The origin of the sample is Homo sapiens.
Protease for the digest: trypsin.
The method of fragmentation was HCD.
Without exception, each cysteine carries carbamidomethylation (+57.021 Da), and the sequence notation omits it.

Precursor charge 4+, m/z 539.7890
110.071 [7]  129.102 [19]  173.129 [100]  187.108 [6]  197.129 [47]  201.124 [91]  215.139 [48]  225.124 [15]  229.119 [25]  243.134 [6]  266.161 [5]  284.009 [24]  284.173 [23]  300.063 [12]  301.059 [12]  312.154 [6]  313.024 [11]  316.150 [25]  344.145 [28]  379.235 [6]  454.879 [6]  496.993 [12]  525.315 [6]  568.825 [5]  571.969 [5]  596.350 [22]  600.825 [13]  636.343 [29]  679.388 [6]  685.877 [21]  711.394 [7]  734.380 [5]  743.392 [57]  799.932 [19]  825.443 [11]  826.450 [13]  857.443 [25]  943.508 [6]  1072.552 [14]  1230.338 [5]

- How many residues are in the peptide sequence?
  Number of residues: 19.

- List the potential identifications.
  ELSLDLDVAKETVM[Oxidation]ALQHK (near certain)

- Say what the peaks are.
  173.129: int(LS-28) | 201.124: int(LS) | 743.392: y6 | 215.139: a2 | 636.343: y11^2+ | 344.145: int(DLD) | 229.119: int(LD) | 316.150: int(SLD) | 857.443: y15^2+ | 284.173: y2 | 596.350: y5 | 685.877: y12^2+ | 129.102: y1-18 | 799.932: y14^2+ | 225.124: b2-18 | 1072.552: y9 | 600.825: y10^2+ | 825.443: y15-64^2+ | 110.071: imm(H) | 312.154: b3-18 | 943.508: y8 | 679.388: y6-64 | 525.315: y4 | 243.134: b2 | 266.161: y2-18 | 571.969: y15^3+ | 734.380: y13-18^2+ | 568.825: y10-64^2+

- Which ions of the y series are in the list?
  y2, y4, y5, y6, y8, y9, y10, y11, y12, y14 and y15.

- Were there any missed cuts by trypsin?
  The count is 1, after K10.

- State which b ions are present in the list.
  b2.